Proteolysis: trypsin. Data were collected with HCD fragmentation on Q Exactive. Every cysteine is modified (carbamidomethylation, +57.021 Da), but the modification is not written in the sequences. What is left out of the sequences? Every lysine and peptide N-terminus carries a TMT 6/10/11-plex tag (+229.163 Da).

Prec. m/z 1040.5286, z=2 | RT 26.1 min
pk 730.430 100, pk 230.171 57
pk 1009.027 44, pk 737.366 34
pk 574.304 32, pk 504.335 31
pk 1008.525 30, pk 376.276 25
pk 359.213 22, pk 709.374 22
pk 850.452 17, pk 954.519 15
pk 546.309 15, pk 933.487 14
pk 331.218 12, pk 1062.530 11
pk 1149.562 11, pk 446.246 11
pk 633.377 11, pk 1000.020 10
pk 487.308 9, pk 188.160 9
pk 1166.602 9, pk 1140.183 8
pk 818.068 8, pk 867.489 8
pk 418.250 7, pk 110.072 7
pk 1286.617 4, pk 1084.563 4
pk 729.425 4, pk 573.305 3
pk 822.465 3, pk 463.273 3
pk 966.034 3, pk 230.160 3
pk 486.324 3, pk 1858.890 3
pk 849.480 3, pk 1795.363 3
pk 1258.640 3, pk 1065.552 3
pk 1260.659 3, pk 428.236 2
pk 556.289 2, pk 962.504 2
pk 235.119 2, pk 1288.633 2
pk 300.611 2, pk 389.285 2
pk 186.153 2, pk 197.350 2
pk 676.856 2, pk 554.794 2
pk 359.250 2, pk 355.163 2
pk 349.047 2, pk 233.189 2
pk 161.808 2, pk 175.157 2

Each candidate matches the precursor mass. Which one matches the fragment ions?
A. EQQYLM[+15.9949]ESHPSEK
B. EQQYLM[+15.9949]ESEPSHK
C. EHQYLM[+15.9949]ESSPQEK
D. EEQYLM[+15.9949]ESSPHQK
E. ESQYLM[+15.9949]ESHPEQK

E = ESQYLM[+15.9949]ESHPEQK. For the b and y ions, the match counts are 2 for A, 2 for B, 4 for C, 3 for D and 11 for E.

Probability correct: 99%
Marked peaks: 730.430 y4, 230.171 intact tag, 1009.027 prec-64(2+) iso1, 737.366 b4, 574.304 b3, 504.335 y2, 1008.525 prec-64(2+), 376.276 y1, 359.213 b1, 709.374 a4, 850.452 b5, 954.519 y6, 546.309 a3, 933.487 b6-64, 331.218 a1, 1062.530 b7-64, 1149.562 b8-64, 446.246 b2, 633.377 y3, 487.308 y2-17, 1166.602 y8-64, 867.489 y5, 418.250 a2, 110.072 imm(H), 1286.617 b9-64, 486.324 y2-18, 849.480 y5-18, 1065.552 y7-18, 428.236 b2-18, 556.289 b3-18, 235.119 int. HP, 359.250 y1-17, 355.163 int. PEQ